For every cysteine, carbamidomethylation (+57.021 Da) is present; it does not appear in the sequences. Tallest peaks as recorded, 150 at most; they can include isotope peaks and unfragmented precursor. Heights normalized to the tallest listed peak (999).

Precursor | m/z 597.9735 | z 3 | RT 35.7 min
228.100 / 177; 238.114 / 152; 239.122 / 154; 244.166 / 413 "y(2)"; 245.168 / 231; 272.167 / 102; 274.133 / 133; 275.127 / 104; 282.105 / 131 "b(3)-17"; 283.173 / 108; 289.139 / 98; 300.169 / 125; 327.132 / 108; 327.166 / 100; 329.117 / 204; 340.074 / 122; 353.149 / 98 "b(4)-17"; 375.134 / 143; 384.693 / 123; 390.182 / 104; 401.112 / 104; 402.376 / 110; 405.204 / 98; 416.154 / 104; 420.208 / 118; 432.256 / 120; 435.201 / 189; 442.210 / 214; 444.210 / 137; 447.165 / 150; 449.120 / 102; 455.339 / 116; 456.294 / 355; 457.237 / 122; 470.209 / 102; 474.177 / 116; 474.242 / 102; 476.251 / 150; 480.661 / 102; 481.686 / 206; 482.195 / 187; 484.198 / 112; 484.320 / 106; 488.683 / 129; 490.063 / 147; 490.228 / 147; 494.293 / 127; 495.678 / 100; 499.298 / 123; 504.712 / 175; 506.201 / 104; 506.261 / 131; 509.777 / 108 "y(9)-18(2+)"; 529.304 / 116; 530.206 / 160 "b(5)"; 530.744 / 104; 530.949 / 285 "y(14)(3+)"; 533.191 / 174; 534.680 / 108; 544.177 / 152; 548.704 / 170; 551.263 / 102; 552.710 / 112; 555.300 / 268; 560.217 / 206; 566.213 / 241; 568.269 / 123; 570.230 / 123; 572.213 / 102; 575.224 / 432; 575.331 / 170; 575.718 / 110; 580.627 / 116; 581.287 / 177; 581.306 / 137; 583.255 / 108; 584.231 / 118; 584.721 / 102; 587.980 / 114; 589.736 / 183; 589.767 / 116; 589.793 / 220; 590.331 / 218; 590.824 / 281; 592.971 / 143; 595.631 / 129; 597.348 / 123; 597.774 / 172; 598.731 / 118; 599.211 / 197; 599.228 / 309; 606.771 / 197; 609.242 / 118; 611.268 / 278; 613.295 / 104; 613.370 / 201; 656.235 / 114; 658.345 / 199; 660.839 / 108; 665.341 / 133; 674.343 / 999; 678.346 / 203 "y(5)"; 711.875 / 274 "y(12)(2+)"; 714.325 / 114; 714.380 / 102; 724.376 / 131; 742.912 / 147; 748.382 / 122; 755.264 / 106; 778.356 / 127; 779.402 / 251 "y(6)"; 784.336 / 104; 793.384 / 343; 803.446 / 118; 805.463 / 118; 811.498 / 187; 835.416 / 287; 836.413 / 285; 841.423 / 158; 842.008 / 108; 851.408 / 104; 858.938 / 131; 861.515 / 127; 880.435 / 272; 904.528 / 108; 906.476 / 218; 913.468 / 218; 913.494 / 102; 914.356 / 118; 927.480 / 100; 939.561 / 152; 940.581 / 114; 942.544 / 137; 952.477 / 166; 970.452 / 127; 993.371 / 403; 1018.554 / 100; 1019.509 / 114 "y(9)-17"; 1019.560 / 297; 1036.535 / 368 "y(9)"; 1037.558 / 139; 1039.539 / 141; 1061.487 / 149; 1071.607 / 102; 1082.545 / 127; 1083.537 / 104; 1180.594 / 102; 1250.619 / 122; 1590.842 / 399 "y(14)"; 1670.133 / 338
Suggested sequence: SNPACLISAVTYRDPK, very likely
PTMs: only the fixed ones
Theoretical neutral mass: 1790.8985 Da
Share of listed intensity explained: 11%
Cleavages seen: 7 of 15
Species: Caulobacter vibrioides
Measured neutral mass: 1790.899 Da

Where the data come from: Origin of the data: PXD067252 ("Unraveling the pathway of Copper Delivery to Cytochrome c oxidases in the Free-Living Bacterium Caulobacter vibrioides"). The sample comes from Caulobacter vibrioides NA1000. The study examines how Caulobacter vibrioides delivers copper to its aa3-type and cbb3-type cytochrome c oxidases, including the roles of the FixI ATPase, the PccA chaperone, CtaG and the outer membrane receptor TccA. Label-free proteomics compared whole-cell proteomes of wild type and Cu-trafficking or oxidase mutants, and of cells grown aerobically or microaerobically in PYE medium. Conditions of this sample: strain: NA1000; material: whole cells. The digest was prepared with trypsin. The peptides were measured on timsTOF Pro.